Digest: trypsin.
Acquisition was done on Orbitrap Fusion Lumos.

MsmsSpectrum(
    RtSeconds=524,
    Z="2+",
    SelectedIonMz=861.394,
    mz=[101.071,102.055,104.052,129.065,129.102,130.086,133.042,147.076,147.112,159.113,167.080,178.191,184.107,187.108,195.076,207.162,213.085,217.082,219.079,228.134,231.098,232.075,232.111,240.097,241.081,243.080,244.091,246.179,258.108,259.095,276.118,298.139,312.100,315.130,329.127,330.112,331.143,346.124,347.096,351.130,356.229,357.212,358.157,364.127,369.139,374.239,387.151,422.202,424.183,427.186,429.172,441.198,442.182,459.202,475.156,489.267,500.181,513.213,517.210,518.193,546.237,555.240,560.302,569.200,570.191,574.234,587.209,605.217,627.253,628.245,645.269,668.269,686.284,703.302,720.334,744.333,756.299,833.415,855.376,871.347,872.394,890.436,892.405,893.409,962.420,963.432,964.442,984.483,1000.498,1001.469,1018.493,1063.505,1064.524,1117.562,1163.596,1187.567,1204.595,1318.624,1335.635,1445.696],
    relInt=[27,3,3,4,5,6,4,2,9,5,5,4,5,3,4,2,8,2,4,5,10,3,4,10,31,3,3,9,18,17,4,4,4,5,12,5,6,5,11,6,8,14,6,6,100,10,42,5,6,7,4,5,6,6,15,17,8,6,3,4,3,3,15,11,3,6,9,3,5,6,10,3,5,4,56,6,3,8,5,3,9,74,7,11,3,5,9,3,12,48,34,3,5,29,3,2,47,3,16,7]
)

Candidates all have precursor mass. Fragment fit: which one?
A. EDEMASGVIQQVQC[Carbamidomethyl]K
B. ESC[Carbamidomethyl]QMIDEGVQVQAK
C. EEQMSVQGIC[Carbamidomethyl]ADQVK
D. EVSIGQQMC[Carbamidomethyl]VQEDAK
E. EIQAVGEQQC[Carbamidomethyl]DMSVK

The answer is C. Matches among the b and y ions: 1 for A, 2 for B, 16 for C, 1 for D and 2 for E.

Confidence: almost certain
Peak labels: 147.112 = y1 | 246.179 = y2 | 374.239 = y3 | 489.267 = y4 | 560.302 = y5 | 720.334 = y6 | 833.415 = y7 | 890.436 = y8 | 1018.493 = y9 | 1117.562 = y10 | 1204.595 = y11 | 1335.635 = y12 | 259.095 = b2 | 387.151 = b3 | 518.193 = b4 | 605.217 = b5 | 129.102 = y1-H2O | 130.086 = y1-NH3 | 356.229 = y3-H2O | 357.212 = y3-NH3 | 703.302 = y6-NH3 | 1000.498 = y9-H2O | 1001.469 = y9-NH3 | 1187.567 = y11-NH3 | 1318.624 = y12-NH3 | 1445.696 = y13-H2O | 241.081 = b2-H2O | 369.139 = b3-H2O | 500.181 = b4-H2O | 587.209 = b5-H2O | 686.284 = b6-H2O | 871.347 = b8-H2O | 102.055 = a1 | 231.098 = a2 | 159.113 = internal SV-CO | 187.108 = internal SV | 219.079 = internal MS | 228.134 = internal VQ | 232.075 = internal C[Carbamidomethyl]A | 240.097 = internal EQ-H2O | 244.091 = internal DQ | 258.108 = internal EQ | 315.130 = internal ADQ | 331.143 = internal GIC[Carbamidomethyl] | 459.202 = internal QGIC[Carbamidomethyl] | 475.156 = internal C[Carbamidomethyl]ADQ | 101.071 = Imm-Q | 104.052 = Imm-M | 133.042 = Imm-C(cam)